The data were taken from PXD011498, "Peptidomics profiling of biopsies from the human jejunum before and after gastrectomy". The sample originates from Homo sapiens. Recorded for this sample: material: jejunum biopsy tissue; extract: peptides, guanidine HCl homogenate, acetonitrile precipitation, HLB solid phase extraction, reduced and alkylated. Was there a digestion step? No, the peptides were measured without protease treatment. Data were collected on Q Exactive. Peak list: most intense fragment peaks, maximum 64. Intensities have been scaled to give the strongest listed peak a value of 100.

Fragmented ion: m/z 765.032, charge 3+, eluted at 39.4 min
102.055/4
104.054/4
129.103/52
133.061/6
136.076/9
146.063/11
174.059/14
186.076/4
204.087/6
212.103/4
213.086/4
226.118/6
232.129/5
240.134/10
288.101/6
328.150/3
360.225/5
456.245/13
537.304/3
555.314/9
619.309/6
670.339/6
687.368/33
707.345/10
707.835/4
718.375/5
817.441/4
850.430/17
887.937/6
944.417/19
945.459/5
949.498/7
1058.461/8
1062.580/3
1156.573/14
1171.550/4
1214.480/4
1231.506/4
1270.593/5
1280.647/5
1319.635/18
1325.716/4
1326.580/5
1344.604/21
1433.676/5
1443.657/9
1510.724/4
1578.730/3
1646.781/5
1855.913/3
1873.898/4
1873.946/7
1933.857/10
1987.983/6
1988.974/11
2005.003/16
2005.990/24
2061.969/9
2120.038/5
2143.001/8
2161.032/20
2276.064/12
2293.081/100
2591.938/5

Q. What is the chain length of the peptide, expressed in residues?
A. A total of 19 residues.

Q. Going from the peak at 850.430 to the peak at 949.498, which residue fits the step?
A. The gap equals 99.068 and corresponds to valine (V), which has a residue mass of 99.068.

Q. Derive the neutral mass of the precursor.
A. 2292.074 Da, obtained as 3 × (m/z − 1.00728).

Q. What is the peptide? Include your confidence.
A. (ac)-MNPNC(cam)ARC(cam)GKIVYPTEKVN
Assignment confidence: confident
Also possible: none in contention

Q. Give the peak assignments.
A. precursor at 2293.081 | y6 at 687.368 | y17 at 2005.990 | b11 at 1344.604 | b18 at 2161.032 | y7 at 850.430 | b1 at 174.059 | internal PTEK at 456.245 | y17-NH3 at 1988.974 | a1 at 146.063 | b16 at 1933.857 | y18+++ at 707.345 | b17 at 2061.969 | internal PTEKV at 555.314 | imm. Y at 136.076 | b12 at 1443.657 | b18-H2O at 2143.001 | y8 at 949.498 | y17-H2O at 1987.983 | y1 at 133.061 | b2 at 288.101 | y6-NH3 at 670.339 | y2 at 232.129 | b11-H2O at 1326.580 | y3 at 360.225 | y18 at 2120.038 | imm. M at 104.054 | b10-NH3 at 1214.480 | imm. E at 102.055 | b10 at 1231.506 | internal PTE at 328.150 | y9 at 1062.580